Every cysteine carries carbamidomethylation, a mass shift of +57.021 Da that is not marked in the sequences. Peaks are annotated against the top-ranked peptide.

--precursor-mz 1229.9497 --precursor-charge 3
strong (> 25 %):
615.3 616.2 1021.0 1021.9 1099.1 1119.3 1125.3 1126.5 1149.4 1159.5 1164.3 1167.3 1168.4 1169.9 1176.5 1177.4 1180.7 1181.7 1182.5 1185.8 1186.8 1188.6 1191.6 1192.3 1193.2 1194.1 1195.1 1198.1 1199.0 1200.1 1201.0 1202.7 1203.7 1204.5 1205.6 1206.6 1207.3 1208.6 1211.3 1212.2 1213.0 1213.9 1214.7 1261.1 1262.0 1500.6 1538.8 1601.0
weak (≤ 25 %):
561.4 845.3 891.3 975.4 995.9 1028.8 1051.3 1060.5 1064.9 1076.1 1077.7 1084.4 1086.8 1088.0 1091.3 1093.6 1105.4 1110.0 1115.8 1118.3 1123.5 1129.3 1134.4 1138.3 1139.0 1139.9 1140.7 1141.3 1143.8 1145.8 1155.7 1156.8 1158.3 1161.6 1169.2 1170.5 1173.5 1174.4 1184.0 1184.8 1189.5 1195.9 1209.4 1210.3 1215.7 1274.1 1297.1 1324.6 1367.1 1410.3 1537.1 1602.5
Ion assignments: 975.4 [y19 2+] | 1099.1 [b22 2+] | 1105.4 [y9] | 1125.3 [y22 2+] | 1168.4 [y23 2+] | 1184.8 [b24 2+] | 1211.3 [b25-H2O 2+] | 1261.1 [y25 2+] | 1538.8 [b15] | 1601.0 [y31 2+]
Top candidate: STADIPWVALIGQSVSIATAQSGNAGSENSLETAWR
ID confidence: tentative
Close rivals: nothing close
Observed mass: 3686.827 Da

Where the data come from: Enzyme used for proteolysis: trypsin. Fragmentation | CID. Fragments were measured at unit resolution, so match them within 0.5 m/z.